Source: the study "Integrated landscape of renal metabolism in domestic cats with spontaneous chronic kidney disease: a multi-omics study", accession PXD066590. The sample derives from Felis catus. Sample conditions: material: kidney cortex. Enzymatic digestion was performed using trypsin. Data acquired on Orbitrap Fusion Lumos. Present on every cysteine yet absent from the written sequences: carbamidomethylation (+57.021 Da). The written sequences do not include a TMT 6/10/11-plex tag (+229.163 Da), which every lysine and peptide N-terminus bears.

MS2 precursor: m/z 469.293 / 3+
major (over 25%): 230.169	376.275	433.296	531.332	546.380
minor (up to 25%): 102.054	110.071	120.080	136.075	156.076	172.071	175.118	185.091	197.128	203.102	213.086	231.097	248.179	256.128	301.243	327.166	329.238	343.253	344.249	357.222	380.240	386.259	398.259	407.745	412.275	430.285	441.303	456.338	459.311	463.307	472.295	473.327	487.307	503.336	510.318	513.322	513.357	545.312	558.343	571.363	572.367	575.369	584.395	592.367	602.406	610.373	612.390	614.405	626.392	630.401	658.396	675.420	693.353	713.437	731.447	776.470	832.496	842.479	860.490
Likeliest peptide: VTTVTEIGK - 99%
PTMs: only the fixed ones
Molecular formula: C57[13C]8H114N12[15N]2O19
Matched intensity: 66%
Bond coverage: 8 of 8
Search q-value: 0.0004
Stretches of unproven order: none
Peak annotations: 102.05 (imm(E)), 185.09 (int(TT-H2O)), 203.10 (int(TT)), 213.09 (int(TE-H2O)), 230.17 (whole tag), 231.10 (int(TE)), 301.24 (a_1), 329.24 (b_1), 376.28 (y_1), 412.28 (b_2-H2O), 430.29 (b_2), 433.30 (y_2), 503.34 (a_3), 513.32 (b_3-H2O), 531.33 (b_3), 546.38 (y_3), 602.41 (a_4), 612.39 (b_4-H2O), 630.40 (b_4), 658.40 (y_4-NH3), 675.42 (y_4), 713.44 (b_5-H2O), 731.45 (b_5), 776.47 (y_5), 832.50 (a_6), 842.48 (b_6-H2O), 860.49 (b_6)